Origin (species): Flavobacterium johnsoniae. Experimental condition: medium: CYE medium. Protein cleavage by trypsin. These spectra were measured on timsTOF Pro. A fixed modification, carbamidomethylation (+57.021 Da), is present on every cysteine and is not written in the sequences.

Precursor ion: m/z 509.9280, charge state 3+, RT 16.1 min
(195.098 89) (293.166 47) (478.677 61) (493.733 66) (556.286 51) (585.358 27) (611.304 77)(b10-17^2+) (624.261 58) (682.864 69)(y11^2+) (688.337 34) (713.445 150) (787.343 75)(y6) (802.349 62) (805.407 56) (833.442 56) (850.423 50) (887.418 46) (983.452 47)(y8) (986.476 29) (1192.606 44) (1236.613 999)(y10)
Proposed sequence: YKPRPVYGYNDR (prob. 0.65)
Measured neutral mass: 1526.762 Da